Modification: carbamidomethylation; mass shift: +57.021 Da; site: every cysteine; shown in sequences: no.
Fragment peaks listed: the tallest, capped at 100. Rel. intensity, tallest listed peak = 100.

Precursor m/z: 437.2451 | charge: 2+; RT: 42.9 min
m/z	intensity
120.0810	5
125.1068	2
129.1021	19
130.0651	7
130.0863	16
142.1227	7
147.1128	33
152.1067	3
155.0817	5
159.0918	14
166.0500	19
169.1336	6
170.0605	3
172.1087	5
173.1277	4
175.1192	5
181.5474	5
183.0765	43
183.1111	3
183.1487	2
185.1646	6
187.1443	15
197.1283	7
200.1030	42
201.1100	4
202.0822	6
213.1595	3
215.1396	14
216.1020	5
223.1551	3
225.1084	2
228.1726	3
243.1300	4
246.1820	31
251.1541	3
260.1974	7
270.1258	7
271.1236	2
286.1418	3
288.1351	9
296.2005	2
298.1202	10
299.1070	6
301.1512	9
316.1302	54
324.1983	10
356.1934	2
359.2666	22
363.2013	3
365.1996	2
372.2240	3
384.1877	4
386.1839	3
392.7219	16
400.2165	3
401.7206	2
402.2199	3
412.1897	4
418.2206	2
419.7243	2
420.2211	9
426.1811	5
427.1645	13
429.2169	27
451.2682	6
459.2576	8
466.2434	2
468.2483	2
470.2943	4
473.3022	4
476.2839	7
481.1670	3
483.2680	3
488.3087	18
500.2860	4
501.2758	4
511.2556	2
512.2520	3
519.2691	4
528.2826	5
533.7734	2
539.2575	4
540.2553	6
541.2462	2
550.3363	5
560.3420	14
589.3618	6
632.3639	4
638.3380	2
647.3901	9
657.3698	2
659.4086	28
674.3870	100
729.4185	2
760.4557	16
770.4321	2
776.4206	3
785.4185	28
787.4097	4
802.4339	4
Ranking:
1) AQWEVIK [possible]
2) QAWEVIK [unlikely]
Peak identities for the first candidate:
y1 147.1128
y2 260.1974
y3 359.2666
y4 488.3087
y5 674.3870
b2 200.1030
b3 386.1839
y1-H2O 129.1021
y1-NH3 130.0863
y4-H2O 470.2943
y6-NH3 785.4185
y6-H2O++ 392.7219
b2-NH3 183.0765
a2 172.1087
internal-WEVI 528.2826
imm W 159.0918

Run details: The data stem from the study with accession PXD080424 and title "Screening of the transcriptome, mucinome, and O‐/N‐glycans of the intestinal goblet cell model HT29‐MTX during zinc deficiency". Species of origin: Homo sapiens. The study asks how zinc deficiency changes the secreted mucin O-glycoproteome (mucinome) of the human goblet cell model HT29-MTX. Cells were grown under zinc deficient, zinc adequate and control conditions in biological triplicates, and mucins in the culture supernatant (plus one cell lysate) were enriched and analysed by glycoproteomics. For digestion, trypsin was used. Instrument: Orbitrap Eclipse (fragmentation by HCD).